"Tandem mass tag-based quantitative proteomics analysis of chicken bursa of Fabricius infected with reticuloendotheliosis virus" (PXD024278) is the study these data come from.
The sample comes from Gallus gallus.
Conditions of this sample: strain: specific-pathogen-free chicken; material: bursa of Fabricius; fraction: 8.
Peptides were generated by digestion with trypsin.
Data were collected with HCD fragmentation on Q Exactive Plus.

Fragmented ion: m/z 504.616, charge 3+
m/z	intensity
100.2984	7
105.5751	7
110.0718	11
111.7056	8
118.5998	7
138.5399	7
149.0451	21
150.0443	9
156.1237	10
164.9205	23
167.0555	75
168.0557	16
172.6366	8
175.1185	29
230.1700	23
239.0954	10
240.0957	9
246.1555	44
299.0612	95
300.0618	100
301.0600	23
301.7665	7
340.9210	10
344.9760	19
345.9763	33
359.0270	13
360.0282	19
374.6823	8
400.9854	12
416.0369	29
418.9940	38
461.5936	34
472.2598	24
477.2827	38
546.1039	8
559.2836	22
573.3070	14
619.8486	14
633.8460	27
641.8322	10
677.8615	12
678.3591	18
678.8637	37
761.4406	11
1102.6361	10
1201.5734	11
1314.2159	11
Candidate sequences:
1. (tmt)-HGK(tmt)GDSPEAR - 99%
Modifications: a TMT 6/10/11-plex tag on the N-terminus and a TMT 6/10/11-plex tag on K3
Formula: C58[13C]8H108N18[15N]2O20
Share of listed intensity explained: 23%
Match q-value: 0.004
From protein: Vinculin (VCL, P12003)
Organism: Gallus gallus
Peak assignments:
110.0718  H immonium
175.1185  y1
230.1700  whole tag
246.1555  y2
472.2598  y4
477.2827  b5(2+)
559.2836  y5
573.3070  y9(2+)
633.8460  b8(2+)